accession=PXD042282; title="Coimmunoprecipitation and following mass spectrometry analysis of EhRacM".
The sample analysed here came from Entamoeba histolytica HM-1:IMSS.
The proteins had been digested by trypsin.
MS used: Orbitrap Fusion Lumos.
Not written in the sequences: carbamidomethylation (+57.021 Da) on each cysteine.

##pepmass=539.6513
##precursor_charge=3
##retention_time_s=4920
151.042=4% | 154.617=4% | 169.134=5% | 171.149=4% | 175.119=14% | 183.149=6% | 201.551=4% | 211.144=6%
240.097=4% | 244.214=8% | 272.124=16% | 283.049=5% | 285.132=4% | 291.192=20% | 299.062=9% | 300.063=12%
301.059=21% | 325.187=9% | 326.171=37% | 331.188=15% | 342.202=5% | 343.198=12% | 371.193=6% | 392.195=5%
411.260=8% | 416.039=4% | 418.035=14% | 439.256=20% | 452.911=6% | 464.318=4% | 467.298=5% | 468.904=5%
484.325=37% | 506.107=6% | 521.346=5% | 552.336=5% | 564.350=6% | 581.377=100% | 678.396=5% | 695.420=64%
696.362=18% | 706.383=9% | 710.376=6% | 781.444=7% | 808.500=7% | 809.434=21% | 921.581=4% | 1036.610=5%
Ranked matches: {"VN[+0.9840]GVPLDLINPPVLR": "fairly high"}
Modifications: deamidation on N2
Theoretical neutral mass: 1615.9297 Da
Precursor error: +1.4 ppm
Bonds covered: 9 of 14
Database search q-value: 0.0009
Measured neutral mass: 1615.932 Da
Residues whose order the peaks leave open: V1-G3, P5-L6, P12-L14
Explained peaks:
- y1+ +R, 175.119
- y4+ +PVL, 484.325
- y5+ +P, 581.377
- y5++, 291.192
- y6+ +N, 695.420
- y7+ +I, 808.500
- y8+ +L, 921.581
- y9+ +D, 1036.610
- b3+ +VN[+0.9840]G, 272.124
- b4+ +V, 371.193
- b7+ +PLD, 696.362
- b8+ +L, 809.434
- y4-NH3+, 467.298
- y5-NH3+, 564.350
- y6-NH3+, 678.396
- a4+, 343.198
- a8+, 781.444
- internal PL-CO, 183.149
- internal PL, 211.144
- internal INP, 325.187
- internal PLD, 326.171
- internal LDL, 342.202
- internal PLDL, 439.256
- internal PLDLI, 552.336